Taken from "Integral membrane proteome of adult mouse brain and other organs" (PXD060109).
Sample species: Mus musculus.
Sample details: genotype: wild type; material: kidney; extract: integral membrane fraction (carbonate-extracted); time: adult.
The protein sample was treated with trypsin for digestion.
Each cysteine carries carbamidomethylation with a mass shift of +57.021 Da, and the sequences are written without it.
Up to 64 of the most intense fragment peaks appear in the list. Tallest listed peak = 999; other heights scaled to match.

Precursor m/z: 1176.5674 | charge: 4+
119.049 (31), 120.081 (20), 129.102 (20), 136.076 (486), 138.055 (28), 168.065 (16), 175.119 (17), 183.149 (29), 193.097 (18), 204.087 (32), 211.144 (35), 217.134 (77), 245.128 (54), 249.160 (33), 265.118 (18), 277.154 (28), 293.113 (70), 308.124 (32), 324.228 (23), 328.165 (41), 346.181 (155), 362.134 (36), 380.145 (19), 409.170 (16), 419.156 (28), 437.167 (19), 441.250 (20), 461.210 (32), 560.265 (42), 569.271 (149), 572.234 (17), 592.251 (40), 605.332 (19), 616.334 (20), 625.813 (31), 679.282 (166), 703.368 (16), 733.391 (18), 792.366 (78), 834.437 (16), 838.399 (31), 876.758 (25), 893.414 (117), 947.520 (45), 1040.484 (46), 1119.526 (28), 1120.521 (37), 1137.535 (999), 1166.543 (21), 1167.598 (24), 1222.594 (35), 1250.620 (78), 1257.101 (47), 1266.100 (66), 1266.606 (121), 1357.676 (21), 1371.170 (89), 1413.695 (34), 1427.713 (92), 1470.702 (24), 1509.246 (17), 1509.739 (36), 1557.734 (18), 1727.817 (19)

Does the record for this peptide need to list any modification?
No reportable modification.

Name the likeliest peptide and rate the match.
1. FKESIQTLGYVDDFYQVHCISPLLYESGYIPFTISMDNGR, 99%

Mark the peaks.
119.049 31 ?
120.081 20 imm F
129.102 20 ?
136.076 486 imm Y
138.055 28 ?
168.065 16 ?
175.119 17 y(1)+
183.149 29 internal-PL-CO
193.097 18 ?
204.087 32 ?
211.144 35 internal-PL
217.134 77 internal-PF-CO
245.128 54 internal-PF
249.160 33 internal-LY-CO
265.118 18 internal-YE-CO
277.154 28 internal-LY
293.113 70 internal-YE
308.124 32 internal-SGY
324.228 23 internal-PLL
328.165 41 ?
346.181 155 y(3)+
362.134 36 internal-YES-H2O
380.145 19 internal-YES
409.170 16 ?
419.156 28 ?
437.167 19 internal-YESG
441.250 20 ?
461.210 32 y(4)+
560.265 42 y(10)-H2O++
569.271 149 y(10)++
572.234 17 ?
592.251 40 y(5)+
605.332 19 b(5)+
616.334 20 internal-PLLYE
625.813 31 y(11)++
679.282 166 y(6)+
703.368 16 internal-PLLYES
733.391 18 b(6)+
792.366 78 y(7)+
834.437 16 b(7)+
838.399 31 ?
876.758 25 b(22)+++
893.414 117 y(8)+
947.520 45 b(8)+
1040.484 46 y(9)+
1119.526 28 y(10)-H2O+
1120.521 37 y(10)-H2O+ isotope
1137.535 999 y(10)+
1166.543 21 ?
1167.598 24 b(10)+
1222.594 35 b(20)++
1250.620 78 y(11)+
1257.101 47 b(21)-H2O++
1266.100 66 b(21)++
1266.606 121 b(21)++ isotope
1357.676 21 ?
1371.170 89 b(23)++
1413.695 34 y(12)+
1427.713 92 b(24)++
1470.702 24 y(13)+
1509.246 17 b(25)++
1509.739 36 b(25)++ isotope
1557.734 18 y(14)+
1727.817 19 ?

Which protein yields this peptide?
Sushi domain-containing protein 2 (Susd2, Q9DBX3), residues 94 to 133.

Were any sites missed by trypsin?
1 in total, after K2.

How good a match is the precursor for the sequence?
The theoretical m/z is 1176.5673, which gives an error of +0.1 ppm.